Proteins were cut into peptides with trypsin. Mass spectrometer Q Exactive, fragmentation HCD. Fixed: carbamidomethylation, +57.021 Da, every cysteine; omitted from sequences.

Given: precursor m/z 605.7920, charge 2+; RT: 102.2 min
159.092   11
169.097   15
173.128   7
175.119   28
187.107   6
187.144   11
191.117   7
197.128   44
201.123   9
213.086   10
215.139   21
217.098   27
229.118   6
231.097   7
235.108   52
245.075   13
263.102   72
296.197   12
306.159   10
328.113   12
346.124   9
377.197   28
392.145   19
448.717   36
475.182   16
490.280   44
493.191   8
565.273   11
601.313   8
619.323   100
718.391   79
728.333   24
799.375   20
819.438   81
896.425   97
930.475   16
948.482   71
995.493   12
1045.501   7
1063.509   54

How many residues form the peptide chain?
Residue count: 10.

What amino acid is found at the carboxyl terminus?
It is arginine (R).

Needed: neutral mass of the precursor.
Subtract 1.00728 from the m/z and multiply the result by 2: 1209.569 Da.

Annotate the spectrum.
175.119 y_1, 306.159 y_2, 377.197 y_3, 490.280 y_4, 619.323 y_5, 718.391 y_6, 819.438 y_7, 948.482 y_8, 1063.509 y_9, 263.102 b_2, 392.145 b_3, 493.191 b_4, 601.313 y_5-H2O, 930.475 y_8-H2O, 1045.501 y_9-H2O, 475.182 b_4-H2O, 235.108 a_2, 173.128 int. TV-CO, 201.123 int. TV, 213.086 int. ET-H2O, 229.118 int. VE, 231.097 int. ET, 245.075 int. DE, 328.113 int. DET-H2O, 346.124 int. DET

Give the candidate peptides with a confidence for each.
FDETVELAMR
Match probability: 99%

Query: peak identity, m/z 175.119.
m/z 175.119: y_1, the last residue (R), charge 1+.